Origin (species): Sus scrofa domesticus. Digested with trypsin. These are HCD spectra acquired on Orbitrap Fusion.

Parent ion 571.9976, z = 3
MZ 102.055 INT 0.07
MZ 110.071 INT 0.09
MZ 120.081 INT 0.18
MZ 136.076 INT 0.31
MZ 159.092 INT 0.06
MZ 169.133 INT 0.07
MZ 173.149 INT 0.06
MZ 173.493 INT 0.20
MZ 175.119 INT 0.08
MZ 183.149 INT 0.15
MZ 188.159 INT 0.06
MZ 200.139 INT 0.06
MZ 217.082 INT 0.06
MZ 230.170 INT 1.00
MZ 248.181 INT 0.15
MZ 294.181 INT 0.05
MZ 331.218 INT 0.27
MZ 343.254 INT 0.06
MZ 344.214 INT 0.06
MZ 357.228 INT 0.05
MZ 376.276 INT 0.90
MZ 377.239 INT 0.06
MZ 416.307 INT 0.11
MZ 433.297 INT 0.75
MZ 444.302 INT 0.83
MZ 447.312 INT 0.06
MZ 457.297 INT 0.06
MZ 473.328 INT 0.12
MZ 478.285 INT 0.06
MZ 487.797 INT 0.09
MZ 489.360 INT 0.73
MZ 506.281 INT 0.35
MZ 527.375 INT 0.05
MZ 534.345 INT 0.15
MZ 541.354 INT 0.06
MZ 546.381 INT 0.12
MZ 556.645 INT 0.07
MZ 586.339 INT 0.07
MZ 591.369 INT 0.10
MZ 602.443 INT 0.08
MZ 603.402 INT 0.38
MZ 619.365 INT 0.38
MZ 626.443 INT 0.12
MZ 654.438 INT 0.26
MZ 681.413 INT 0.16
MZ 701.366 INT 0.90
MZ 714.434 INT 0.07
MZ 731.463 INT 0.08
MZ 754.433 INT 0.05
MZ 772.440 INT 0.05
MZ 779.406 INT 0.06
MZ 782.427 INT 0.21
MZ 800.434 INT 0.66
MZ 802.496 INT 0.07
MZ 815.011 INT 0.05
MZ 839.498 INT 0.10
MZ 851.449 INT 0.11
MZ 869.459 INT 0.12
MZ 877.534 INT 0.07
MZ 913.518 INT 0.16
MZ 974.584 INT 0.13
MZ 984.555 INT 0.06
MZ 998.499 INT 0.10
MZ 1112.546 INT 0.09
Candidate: [+229.1629]-FEIYSENILK[+229.1629] (prob. 99%)
Mods: a TMT 6/10/11-plex tag on the N-terminus and a TMT 6/10/11-plex tag on K10
Chemical formula: C75[13C]8H130N14[15N]2O22
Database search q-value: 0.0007
Identified fragments:
102.055 imm. E
120.081 imm. F
136.076 imm. Y
230.170 cleaved tag
376.276 y1
377.239 b1
478.285 a2
489.360 y2
506.281 b2
591.369 a3
602.443 y3
619.365 b3
754.433 a4
782.427 b4
851.449 b5-H2O
869.459 b5
998.499 b6
1112.546 b7
Likely interfering peptide: [+229.1629]-NIEDVIAQGIGK[+229.1629] (3+), giving y2 433.297, b2 457.297, y3 546.381, b3 586.339, y4 603.402, b4 701.366, y5 731.463, b5 800.434, y6 802.496, b6 913.518, b7 984.555